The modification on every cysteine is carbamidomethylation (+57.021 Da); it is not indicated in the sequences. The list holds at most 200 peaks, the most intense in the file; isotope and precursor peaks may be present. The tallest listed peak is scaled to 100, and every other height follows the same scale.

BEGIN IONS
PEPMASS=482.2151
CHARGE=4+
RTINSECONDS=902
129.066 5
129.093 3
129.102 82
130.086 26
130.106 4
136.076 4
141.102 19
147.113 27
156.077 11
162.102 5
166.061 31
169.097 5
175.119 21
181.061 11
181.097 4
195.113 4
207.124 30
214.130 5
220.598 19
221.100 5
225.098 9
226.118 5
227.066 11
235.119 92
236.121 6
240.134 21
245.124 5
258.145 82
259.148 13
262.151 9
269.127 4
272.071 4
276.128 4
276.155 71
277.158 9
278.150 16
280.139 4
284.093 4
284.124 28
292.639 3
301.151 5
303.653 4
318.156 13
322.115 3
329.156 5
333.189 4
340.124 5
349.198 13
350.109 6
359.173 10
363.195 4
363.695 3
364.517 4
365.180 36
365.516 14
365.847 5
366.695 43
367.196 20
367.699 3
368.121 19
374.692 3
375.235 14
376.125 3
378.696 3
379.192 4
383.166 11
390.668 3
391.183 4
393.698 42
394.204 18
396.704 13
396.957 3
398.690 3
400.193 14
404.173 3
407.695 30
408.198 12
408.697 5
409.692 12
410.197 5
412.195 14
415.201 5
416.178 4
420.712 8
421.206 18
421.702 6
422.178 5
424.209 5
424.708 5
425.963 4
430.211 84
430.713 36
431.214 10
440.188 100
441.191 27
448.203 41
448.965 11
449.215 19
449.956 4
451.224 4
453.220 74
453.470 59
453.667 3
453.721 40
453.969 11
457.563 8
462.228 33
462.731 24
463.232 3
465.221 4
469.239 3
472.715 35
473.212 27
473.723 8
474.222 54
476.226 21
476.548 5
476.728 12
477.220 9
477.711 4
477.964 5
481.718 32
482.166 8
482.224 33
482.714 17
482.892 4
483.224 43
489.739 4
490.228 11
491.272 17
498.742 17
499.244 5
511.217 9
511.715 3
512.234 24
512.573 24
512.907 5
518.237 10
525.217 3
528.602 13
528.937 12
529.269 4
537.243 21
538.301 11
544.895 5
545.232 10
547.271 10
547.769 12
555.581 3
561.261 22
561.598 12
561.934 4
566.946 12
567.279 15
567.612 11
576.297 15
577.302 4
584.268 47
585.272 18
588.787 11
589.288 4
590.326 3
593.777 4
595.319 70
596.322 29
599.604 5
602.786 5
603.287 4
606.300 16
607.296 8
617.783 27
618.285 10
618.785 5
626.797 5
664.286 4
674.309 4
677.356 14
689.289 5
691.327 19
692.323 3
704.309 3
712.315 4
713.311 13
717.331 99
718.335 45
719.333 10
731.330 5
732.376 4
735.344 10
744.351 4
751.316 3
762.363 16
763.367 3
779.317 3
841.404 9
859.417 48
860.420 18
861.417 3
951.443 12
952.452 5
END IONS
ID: EDGRPPT[Phospho]PHPADKGDEK - 0.45
Measured neutral mass: 1924.831 Da
Ion assignments: {"129.102": "y1-H2O", "130.086": "y1-NH3", "130.106": "y1-H2O 13C", "147.113": "y1", "220.598": "b4-H2O²⁺", "221.100": "b4-H2O²⁺ 13C", "227.066": "b2-H2O", "258.145": "y2-H2O", "259.148": "y2-H2O 13C", "269.127": "b5-H2O²⁺", "276.155": "y2", "277.158": "y2 13C", "280.139": "y5-NH3²⁺", "284.124": "internal PAD", "301.151": "internal DKG", "329.156": "internal DGR", "365.180": "y10³⁺", "365.516": "y10³⁺ 13C", "365.847": "y10³⁺ 13C2", "376.125": "internal PPT[Phospho]", "391.183": "y3", "416.178": "internal DKGD", "421.206": "y8-H2O²⁺", "421.702": "y8-NH3²⁺", "430.211": "y8²⁺", "430.713": "y8²⁺ 13C", "431.214": "y8²⁺ 13C2", "440.188": "b4-H2O", "441.191": "b4-H2O 13C", "448.203": "y4", "449.956": "y16⁴⁺", "469.239": "internal PADKG", "477.711": "prec-H2O⁴⁺", "477.964": "prec-H2O⁴⁺ 13C", "489.739": "y9-H2O²⁺", "498.742": "y9²⁺", "499.244": "y9²⁺ 13C", "518.237": "internal PHPAD", "525.217": "b9-H2O²⁺", "537.243": "b5-H2O", "547.271": "y10²⁺", "547.769": "y10²⁺ 13C", "561.261": "y15³⁺", "561.598": "y15³⁺ 13C", "561.934": "y15³⁺ 13C2", "576.297": "y5", "577.302": "y5 13C", "584.268": "internal PADKGD", "585.272": "internal PADKGD 13C", "588.787": "y11-H3PO4²⁺", "589.288": "y11-H3PO4²⁺ 13C", "599.604": "y16³⁺", "691.327": "y6", "735.344": "b7-H3PO4", "744.351": "y7-H2O", "762.363": "y7", "763.367": "y7 13C", "859.417": "y8", "860.420": "y8 13C", "861.417": "y8 13C2"}

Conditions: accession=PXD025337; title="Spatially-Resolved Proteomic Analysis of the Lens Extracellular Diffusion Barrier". Sample source (organism): Bos taurus. Sample conditions: material: lens cortex (laser capture microdissected). Digested with trypsin. Run on Q Exactive Plus, fragmented with HCD.